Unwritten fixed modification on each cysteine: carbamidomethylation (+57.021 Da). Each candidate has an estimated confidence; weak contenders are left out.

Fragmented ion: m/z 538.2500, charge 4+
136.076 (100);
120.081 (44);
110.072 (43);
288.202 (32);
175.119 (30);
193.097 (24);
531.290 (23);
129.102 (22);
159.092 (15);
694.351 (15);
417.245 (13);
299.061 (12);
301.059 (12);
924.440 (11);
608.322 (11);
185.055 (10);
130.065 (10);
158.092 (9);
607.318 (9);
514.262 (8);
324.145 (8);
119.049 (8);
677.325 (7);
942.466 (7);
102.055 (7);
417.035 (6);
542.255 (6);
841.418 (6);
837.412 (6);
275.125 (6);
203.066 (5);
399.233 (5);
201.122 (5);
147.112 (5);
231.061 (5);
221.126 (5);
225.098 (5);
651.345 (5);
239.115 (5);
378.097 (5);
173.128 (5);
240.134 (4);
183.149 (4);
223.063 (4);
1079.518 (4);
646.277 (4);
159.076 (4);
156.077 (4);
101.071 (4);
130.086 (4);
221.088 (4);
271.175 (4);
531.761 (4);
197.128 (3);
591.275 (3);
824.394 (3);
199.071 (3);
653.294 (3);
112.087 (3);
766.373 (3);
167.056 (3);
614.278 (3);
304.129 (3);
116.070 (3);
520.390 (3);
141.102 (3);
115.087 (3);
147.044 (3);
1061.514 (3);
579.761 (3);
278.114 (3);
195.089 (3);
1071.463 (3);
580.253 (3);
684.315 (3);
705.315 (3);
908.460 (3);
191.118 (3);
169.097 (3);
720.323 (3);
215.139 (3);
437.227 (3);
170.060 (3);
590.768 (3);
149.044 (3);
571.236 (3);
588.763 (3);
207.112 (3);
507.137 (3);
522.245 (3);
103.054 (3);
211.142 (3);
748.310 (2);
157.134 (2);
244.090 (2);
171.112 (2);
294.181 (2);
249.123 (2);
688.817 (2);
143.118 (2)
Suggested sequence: DDM(ox)EKIWHHTFYNELR
Estimated probability: 99%
Alternatives: none close
Mods: oxidation on M3
Elemental formula: C96H136N26O29S
Monoisotopic mass: 2148.9687 Da
Mass error: +1.0 ppm
Matched intensity: 59%
Neutral mass: 2148.971 Da
Stretches of unproven order: K5-I6, W7-H8
Matched peaks: 175.119 [y_1], 288.202 [y_2], 417.245 [y_3], 531.290 [y_4], 694.351 [y_5], 841.418 [y_6], 942.466 [y_7], 1079.518 [y_8], 231.061 [b_2], 378.097 [b_3], 507.137 [b_4], 748.310 [b_6], 1071.463 [b_8], 158.092 [y_1-NH3], 271.175 [y_2-NH3], 399.233 [y_3-H2O], 514.262 [y_4-NH3], 677.325 [y_5-NH3], 824.394 [y_6-NH3], 1061.514 [y_8-H2O], 571.236 [b_5-CH4SO], 684.315 [b_6-CH4SO], 646.277 [b_10-H2O²⁺], 203.066 [a_2], 720.323 [a_6], 522.245 [p-CH4SO⁴⁺], 239.115 [internal HT], 244.090 [internal NE], 249.123 [internal TF], 275.125 [internal HH], 278.114 [internal YN], 324.145 [internal WH], 437.227 [internal IWH], 102.055 [imm(E)], 110.072 [imm(H)], 112.087 [imm(R-NH3)], 120.081 [imm(F)], 136.076 [imm(Y)], 159.092 [imm(W)]

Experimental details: Organism of origin: Homo sapiens. Conditions of this sample: material: peripheral blood mononuclear cells; treatment: inflammatory stimulation plus dexamethasone; extract: nuclear proteins; method: Q Exactive LC-MS/MS. Spectra were acquired by HCD fragmentation.